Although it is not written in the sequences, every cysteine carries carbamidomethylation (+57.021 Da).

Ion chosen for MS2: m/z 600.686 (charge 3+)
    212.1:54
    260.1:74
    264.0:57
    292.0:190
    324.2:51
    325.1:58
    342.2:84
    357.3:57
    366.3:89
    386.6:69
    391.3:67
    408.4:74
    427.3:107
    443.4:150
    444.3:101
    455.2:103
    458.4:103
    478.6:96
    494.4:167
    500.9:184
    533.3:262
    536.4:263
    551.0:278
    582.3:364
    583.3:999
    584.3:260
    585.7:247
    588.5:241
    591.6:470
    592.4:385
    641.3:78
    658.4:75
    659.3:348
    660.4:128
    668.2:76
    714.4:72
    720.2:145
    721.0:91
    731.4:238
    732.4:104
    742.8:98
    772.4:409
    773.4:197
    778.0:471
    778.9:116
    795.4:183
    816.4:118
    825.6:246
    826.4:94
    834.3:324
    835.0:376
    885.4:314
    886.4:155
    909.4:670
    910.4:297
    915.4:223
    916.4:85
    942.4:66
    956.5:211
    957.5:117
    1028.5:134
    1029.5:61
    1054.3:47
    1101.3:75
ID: K(+4)LDAGNQLALIEELHK(+4) (confidence 99%)
Modifications: a SILAC label on K1 and a SILAC label on K16; Chemical formula: C79H126[2H]8N22O25; Intensity explained: 38%; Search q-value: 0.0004; Protein's organism: Homo sapiens; Residues whose order the peaks leave open: A4-Q7, E12-K16
Matched peaks:
- b7^2+, 366.3
- y7^2+, 443.4
- b9^2+, 458.4
- y8^2+, 478.6
- y5-H2O, 641.3
- y5, 659.3
- y5 isotope, 660.4
- b7-NH3, 714.4
- y13^2+, 720.2
- b7, 731.4
- b7 isotope, 732.4
- y6, 772.4
- y6 isotope, 773.4
- y14^2+, 778.0
- b15-H2O^2+ or a8, 816.4
- b15^2+ or y15-H2O^2+, 825.6
- y15^2+, 834.3
- y7, 885.4
- y7 isotope, 886.4
- b9, 915.4
- b9 isotope, 916.4
- y8, 956.5
- y8 isotope, 957.5
- b10, 1028.5
- b10 isotope, 1029.5

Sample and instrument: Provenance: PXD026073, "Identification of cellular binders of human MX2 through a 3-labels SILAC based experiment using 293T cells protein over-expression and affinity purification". The sample material stems from Homo sapiens. Recorded for this sample: strain: 293T; material: cell lysate; extract: streptavidin affinity purification. The enzyme used for digestion was trypsin. Data were collected on LTQ Orbitrap Velos. Low-resolution MS/MS; allow 0.5 m/z on fragment masses.